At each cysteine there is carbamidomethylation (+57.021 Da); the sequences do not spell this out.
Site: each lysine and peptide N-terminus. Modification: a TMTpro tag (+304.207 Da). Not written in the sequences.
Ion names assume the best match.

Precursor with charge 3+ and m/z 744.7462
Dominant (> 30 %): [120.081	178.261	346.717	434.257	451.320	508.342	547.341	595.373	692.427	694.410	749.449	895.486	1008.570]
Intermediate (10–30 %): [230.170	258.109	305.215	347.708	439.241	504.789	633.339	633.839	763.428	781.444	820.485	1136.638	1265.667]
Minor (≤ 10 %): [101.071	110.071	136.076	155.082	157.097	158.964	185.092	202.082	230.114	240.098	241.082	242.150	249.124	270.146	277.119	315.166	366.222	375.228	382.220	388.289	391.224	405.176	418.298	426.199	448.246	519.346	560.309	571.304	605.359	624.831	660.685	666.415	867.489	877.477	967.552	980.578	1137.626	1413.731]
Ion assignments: [(451.320, "y1 +K"), (508.342, "y2 +G"), (595.373, "y3 +S"), (692.427, "y4 +P"), (346.717, "y4(2+)"), (749.449, "y5 +G"), (375.228, "y5(2+)"), (820.485, "y6 +A"), (967.552, "y7 +F"), (434.257, "b1 +E"), (547.341, "b2 +L"), (694.410, "b3 +F"), (781.444, "b4 +S"), (895.486, "b5 +N"), (1008.570, "b6 +L"), (1136.638, "b7 +Q"), (1265.667, "b8 +E"), (366.222, "y5-H2O(2+)"), (763.428, "b4-H2O"), (877.477, "b5-H2O"), (519.346, "a2"), (666.415, "a3"), (867.489, "a5"), (980.578, "a6"), (155.082, "int(GP)"), (157.097, "int(PS-CO)"), (185.092, "int(PS)"), (202.082, "int(SN)"), (230.114, "int(QE-CO)"), (240.098, "int(QE-H2O)"), (242.150, "int(LQ)"), (249.124, "int(EF-CO)"), (258.109, "int(QE)"), (277.119, "int(EF)"), (315.166, "int(SNL)"), (405.176, "int(QEF)"), (101.071, "imm. Q"), (120.081, "imm. F"), (305.215, "tag ion")]
Best match: ELFSNLQEFAGPSGK
Conf.: firm, 99%
Also possible: none found
PTMs: only the fixed ones
Elemental formula: C89[13C]14H160N20[15N]4O30
Calculated monoisotopic mass: 2231.2083 Da
Precursor mass error: +3.8 ppm
Intensity explained: 79%
Bond coverage: 14 of 14
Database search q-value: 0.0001
Observed mass: 2231.217 Da
Order taken from the database: none

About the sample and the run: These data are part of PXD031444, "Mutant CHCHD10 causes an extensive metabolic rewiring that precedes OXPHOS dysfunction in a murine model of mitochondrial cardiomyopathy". Source species: Mus musculus. Recorded for this sample: material: heart. The proteins had been digested by trypsin. Measured on Orbitrap Fusion Lumos (HCD).